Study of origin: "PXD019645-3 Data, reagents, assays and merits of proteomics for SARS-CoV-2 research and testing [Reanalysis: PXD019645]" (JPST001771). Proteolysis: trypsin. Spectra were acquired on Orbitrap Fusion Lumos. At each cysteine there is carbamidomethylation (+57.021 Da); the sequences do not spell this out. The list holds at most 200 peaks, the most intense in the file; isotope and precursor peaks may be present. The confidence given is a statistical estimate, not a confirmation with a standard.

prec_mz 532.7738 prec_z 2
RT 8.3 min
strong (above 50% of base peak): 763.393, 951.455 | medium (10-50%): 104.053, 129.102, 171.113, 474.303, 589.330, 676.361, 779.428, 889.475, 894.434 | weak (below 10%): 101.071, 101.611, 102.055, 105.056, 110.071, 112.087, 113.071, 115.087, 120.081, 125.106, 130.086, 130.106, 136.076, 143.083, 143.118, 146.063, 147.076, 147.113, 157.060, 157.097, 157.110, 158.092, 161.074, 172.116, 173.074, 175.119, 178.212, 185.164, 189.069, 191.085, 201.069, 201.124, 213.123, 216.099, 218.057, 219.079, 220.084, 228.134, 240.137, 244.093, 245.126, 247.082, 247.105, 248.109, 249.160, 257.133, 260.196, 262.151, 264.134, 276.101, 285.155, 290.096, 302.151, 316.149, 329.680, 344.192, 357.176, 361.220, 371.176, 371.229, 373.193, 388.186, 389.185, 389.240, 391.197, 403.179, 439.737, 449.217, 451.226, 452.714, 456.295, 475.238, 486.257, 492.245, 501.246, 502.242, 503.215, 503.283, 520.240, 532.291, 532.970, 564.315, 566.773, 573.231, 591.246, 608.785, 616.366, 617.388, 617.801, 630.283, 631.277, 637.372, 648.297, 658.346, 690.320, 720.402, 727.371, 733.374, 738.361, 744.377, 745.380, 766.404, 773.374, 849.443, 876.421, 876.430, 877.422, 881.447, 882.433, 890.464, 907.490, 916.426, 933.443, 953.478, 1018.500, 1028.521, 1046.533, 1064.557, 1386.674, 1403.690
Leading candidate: LGMSSDLVSR - very strong, 99%
Precursor error: -0.1 ppm
Explained intensity: 69%
Backbone bonds with an ion: 9 of 9
Measured neutral mass: 1063.533 Da
Order taken from the database: none
Peak annotations:
104.053: imm(M)
105.056: imm(M) iso1
112.087: imm(R-NH3)
143.118: a2
157.110: y1-H2O
158.092: y1-NH3
161.074: internal GM-CO
171.113: b2
172.116: b2 iso1
175.119: y1
189.069: internal GM
191.085: internal MS-CO
201.069: internal MS-H2O
219.079: internal MS
220.084: internal MS iso1
245.126: y2-NH3
262.151: y2
276.101: internal GMS
290.096: internal SSD
302.151: b3
316.149: internal SDL
329.680: y6-H2O^2
344.192: y3-NH3
361.220: y3
371.176: b4-H2O
373.193: y7-H2O^2
389.185: b4
403.179: internal SSDL
456.295: y4-H2O
474.303: y4
573.231: b6-H2O
589.330: y5
591.246: b6
658.346: y6-H2O
676.361: y6
745.380: y7-H2O
763.393: y7
876.421: y8-H2O
877.422: y8-H2O iso1
894.434: y8
933.443: y9-H2O
951.455: y9